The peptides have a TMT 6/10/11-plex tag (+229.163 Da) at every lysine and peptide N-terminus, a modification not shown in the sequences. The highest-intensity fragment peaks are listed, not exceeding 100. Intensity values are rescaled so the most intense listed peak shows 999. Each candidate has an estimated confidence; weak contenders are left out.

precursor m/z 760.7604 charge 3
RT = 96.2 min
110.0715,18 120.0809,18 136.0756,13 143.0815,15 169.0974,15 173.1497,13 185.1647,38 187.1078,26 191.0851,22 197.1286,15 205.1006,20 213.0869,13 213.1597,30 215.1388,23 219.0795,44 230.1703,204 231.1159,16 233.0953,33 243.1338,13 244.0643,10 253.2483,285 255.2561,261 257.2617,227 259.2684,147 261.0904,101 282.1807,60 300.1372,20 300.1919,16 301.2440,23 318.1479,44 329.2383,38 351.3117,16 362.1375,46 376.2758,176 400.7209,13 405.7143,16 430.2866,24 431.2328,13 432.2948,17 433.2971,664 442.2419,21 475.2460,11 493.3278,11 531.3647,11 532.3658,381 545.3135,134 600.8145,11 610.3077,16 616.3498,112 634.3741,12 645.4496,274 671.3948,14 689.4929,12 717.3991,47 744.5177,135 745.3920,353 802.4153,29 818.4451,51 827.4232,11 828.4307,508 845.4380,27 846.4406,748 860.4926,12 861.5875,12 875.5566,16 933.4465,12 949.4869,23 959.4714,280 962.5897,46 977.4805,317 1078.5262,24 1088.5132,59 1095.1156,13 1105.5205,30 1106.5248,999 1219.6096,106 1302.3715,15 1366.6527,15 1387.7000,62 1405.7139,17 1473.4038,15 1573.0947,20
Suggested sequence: VTDAETMEIVSMVLVGK
ID confidence: secure
PTMs: only the fixed ones
Calculated monoisotopic mass: 2279.2522 Da
Explained intensity: 82%
Taxon: Pisum sativum
Neutral mass: 2279.259 Da
Residues whose order the peaks leave open: none
Fragment assignments: int(VS-H2O) (169.0974), int(IV-CO) (185.1647), int(VS) (187.1078), int(SM-CO) (191.0851), int(TM-CO) (205.1006), int(IV) (213.1597), int(EI-CO) (215.1388), int(SM) (219.0795), intact tag (230.1703), int(MV) (231.1159), int(TM) (233.0953), int(EI) (243.1338), int(ME) (261.0904), int(IVS-H2O) (282.1807), int(VSM-H2O) (300.1372), int(IVS) (300.1919), a1 (301.2440), int(VSM) (318.1479), b1 (329.2383), int(ETM) (362.1375), y1 (376.2758), b2 (430.2866), int(IVSM) (431.2328), y2 (433.2971), y3 (532.3658), b3 (545.3135), b4 (616.3498), y4 (645.4496), a5 (717.3991), y5 (744.5177), b5 (745.3920), a6 (818.4451), b6-H2O (828.4307), b6 (846.4406), y6 (875.5566), a7 (949.4869), b7-H2O (959.4714), y7 (962.5897), b7 (977.4805), a8 (1078.5262), b8-H2O (1088.5132), b8 (1106.5248), b9 (1219.6096), b11-H2O (1387.7000), b11 (1405.7139)

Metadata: The sample originates from Lathyrus oleraceus subsp. oleraceus. Sample details: material: seed protein isolate. The protein sample was treated with trypsin for digestion. Instrument | Q Exactive.